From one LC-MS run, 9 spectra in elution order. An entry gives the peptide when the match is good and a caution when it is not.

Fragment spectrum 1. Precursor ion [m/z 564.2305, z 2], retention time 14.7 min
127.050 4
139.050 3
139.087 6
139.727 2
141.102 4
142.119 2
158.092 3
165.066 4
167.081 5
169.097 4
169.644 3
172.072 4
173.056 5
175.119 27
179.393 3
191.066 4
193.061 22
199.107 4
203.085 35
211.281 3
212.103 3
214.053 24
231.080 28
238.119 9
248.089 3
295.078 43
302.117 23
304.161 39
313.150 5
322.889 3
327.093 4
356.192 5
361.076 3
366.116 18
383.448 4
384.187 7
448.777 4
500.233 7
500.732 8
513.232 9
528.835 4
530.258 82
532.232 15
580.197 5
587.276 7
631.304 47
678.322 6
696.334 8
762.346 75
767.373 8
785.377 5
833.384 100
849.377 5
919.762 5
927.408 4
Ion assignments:
mz,ion
175.12,y1+ +R
304.16,y2+ +E
530.26,y4+ +PE
631.30,y5+ +T
762.35,y6+ +M
833.38,y7+ +A
295.08,b2+ +M[Oxidation]M[Oxidation]
366.12,b3+ +A
158.09,y1-NH3+
513.23,y4-NH3+
231.08,b2-CH4SO+
302.12,b3-CH4SO+
580.20,b5-H2O+
532.23,p-CH4SO++
199.11,int(TP)
203.09,int(AM)
Potential peptides:
- M[Oxidation]M[Oxidation]AMTPEER (prob. 0.99)
Chemical formula: C43H74N12O17S3; Stretches of unproven order: P6-E7

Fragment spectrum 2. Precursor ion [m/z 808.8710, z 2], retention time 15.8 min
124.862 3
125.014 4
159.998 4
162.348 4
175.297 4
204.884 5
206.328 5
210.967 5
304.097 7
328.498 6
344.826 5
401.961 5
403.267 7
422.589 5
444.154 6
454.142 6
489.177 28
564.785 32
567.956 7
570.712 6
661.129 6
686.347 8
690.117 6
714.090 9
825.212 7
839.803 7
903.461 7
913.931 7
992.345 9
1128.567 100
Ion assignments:
mz,ion
403.27,y4+
903.46,y9+
1128.57,y11+ +PQ
564.79,y11++
304.10,b3+ +DGM
489.18,b5+ +NA
Potential peptides:
- DGMNAPQDQAADAGKK (prob. 0.90)
Chemical formula: C64H105N21O26S; Stretches of unproven order: D1-M3, N4-A5, P6-Q7, D8-D12, A13-K16

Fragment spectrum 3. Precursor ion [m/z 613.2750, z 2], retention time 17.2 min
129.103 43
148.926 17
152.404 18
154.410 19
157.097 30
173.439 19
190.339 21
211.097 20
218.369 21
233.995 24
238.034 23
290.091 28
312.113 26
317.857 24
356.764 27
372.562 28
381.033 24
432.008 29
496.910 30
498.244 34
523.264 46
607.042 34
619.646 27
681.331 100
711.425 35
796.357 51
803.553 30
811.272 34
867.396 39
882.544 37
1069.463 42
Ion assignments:
mz,ion
523.26,y4+
681.33,y6+ +SA
796.36,y7+ +D
867.40,y8+ +A
1069.46,y10+ +SD
157.10,b2+ +GV
129.10,a2+
Potential peptides:
- GVSDADSAGYQR (prob. 0.90)
Chemical formula: C49H76N16O21; Stretches of unproven order: G1-V2, S3-D4, S7-A8, G9-R12

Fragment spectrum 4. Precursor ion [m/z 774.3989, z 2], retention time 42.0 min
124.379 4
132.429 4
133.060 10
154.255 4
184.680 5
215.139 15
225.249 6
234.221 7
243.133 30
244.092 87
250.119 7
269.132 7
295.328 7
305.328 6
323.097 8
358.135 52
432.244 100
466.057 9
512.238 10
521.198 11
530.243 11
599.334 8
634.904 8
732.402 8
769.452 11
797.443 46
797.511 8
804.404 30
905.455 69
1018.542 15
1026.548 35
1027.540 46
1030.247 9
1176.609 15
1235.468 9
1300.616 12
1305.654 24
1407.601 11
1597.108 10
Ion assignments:
mz,ion
432.24,y4+
804.40,y8+
905.46,y9+ +T
1018.54,y10+ +L
1176.61,y12+ +SA
1305.65,y13+ +E
243.13,b2+ +IE
530.24,b5+ +ESA
1300.62,b13+
512.24,b5-H2O+
215.14,a2+
Potential peptides:
- IEESALTGESVPSTK (prob. 0.90)
Chemical formula: C65H110N16O27; Stretches of unproven order: I1-E2, S4-A5, G8-V11, P12-S13, T14-K15

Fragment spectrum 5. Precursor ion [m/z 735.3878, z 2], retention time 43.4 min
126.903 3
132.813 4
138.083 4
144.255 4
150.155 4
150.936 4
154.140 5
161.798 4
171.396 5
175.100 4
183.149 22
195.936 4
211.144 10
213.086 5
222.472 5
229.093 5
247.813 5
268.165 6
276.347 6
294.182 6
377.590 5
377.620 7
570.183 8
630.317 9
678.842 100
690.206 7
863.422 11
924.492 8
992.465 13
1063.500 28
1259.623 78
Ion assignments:
mz,ion
863.42,y9+
992.47,y10+ +E
1063.50,y11+ +A
1259.62,y13+ +PV
630.32,y13++
678.84,y14++ +P
211.14,b2+ +LP
183.15,a2+
268.17,int(PVA)
294.18,int(PPV)
Potential peptides:
- LPPVAEGTGSTLGDR (prob. 0.90)
Chemical formula: C62H104N18O23; Stretches of unproven order: P3-V4, G7-R15

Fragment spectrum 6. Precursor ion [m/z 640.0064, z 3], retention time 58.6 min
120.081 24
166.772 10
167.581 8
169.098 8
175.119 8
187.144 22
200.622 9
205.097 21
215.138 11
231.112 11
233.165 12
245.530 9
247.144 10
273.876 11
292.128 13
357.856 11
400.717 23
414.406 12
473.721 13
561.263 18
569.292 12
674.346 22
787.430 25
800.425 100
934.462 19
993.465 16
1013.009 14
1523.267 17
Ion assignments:
mz,ion
175.12,y1+ +R
800.43,y8+
400.72,y8++
169.10,b2+ +AP
934.46,b11+
Potential peptides:
- APAAPAEPATGLAPAADSLAR (prob. 0.60)
- anything else (prob. 0.40)

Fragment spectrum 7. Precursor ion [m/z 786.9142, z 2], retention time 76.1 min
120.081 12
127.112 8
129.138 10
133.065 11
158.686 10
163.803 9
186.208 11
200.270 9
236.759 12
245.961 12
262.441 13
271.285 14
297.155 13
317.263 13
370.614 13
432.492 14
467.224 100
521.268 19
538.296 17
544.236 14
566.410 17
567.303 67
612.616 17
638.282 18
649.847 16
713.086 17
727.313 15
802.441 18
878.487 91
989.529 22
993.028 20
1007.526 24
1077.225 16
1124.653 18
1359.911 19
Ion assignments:
mz,ion
567.30,y4+
878.49,y7+ +PTL
1007.53,y8+ +E
467.22,b5+
989.53,y8-H2O+
Potential peptides:
- [Gln->pyro-Glu]-QLANGVEPTLPWHK (prob. 0.90)
Chemical formula: C73H109N19O20; Stretches of unproven order: Q1-G5, P8-L10, P11-K14

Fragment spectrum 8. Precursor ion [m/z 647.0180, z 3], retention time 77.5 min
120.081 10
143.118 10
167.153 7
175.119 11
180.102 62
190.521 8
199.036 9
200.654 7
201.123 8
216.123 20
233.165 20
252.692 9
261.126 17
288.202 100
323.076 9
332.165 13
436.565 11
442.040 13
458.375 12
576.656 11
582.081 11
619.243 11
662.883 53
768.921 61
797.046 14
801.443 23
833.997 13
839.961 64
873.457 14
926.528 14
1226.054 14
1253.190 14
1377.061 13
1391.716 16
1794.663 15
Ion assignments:
mz,ion
175.12,y1+ +R
288.20,y2+ +I
926.53,y8+
662.88,y11++ +ERI
839.96,y15++
261.13,b2+ +LM[Oxidation]
332.17,b3+ +A
Potential peptides:
- LM[Oxidation]AAPDERIPEILADIR (prob. 0.90)
Chemical formula: C84H143N23O27S; Stretches of unproven order: L1-M2, A4-D6, E7-I9, P10-D15

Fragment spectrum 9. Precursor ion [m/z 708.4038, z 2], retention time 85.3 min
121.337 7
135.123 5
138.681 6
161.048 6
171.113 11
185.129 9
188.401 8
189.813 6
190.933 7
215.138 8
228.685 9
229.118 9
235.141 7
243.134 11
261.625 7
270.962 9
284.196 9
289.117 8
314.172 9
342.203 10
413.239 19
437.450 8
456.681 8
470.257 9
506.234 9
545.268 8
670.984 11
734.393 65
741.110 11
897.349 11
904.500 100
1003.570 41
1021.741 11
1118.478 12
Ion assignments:
mz,ion
734.39,y8+
904.50,y10+ +GL
1003.57,y11+ +V
171.11,b2+ +VA
284.20,b3+ +L
413.24,b4+ +E
185.13,int(AL)
215.14,int(LE-CO)
229.12,int(EV)
243.13,int(LE)
314.17,int(ALE)
342.20,int(LEV)
Potential peptides:
- VALEVGLGAVFGGAR (prob. 0.90)
Chemical formula: C64H106N18O18; Stretches of unproven order: V1-A2, G6-L7, G8-R15

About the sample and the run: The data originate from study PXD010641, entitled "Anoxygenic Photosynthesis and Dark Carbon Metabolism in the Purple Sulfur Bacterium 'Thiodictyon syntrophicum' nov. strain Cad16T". Taxon: Candidatus Thiodictyon syntrophicum str. Cad16. Conditions of this sample: strain: Cad16T; genome: GCA_002813775.1; material: cells from in situ dialysis bag culture; medium: autotrophic Pfennig's medium II; setting: Lake Cadagno chemocline, in situ. Protease used: trypsin. Run on Q Exactive, fragmented with HCD.